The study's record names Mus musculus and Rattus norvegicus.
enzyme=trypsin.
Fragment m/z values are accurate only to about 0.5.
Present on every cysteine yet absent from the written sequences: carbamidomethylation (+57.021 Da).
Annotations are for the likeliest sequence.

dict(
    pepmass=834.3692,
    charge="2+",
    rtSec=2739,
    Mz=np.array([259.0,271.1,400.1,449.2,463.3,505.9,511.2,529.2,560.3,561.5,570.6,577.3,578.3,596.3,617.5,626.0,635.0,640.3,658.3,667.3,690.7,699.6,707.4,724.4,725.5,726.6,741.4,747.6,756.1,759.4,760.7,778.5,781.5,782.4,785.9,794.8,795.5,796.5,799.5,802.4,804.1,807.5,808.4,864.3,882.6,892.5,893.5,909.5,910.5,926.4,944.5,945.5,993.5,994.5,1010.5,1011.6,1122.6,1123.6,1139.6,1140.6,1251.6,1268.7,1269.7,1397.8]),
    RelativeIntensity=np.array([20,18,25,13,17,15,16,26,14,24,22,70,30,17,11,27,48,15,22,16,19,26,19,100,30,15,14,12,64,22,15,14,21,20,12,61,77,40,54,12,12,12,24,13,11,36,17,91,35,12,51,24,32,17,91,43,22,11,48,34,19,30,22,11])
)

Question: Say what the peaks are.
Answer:
271.1,b2
400.1,b3
463.3,y3
505.9,y8++
511.2,b4-H2O
529.2,b4
560.3,y4-NH3
570.6,y9++
577.3,y4
578.3,y4 iso1
635.0,y10++
640.3,b5-H2O
658.3,b5
699.6,y11++
707.4,y5-NH3
724.4,y5
725.5,y5 iso1
741.4,b6-H2O
756.1,y12++
759.4,b6
795.5,y6
796.5,y6 iso1
892.5,y7-NH3
893.5,y7-NH3 iso1
909.5,y7
910.5,y7 iso1
926.4,b8-H2O
944.5,b8
945.5,b8 iso1
993.5,y8-NH3
994.5,y8-NH3 iso1
1010.5,y8
1011.6,y8 iso1
1139.6,y9
1140.6,y9 iso1
1251.6,y10-NH3
1268.7,y10
1269.7,y10 iso1

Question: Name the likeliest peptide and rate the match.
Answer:
- (+27.99)-ELEEETNAFNCRK | 0.90

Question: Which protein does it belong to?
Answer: Septin-8 (Septin8, Q8CHH9, Mus musculus), residues 390 to 402 (other genes whose proteins hold it: 1).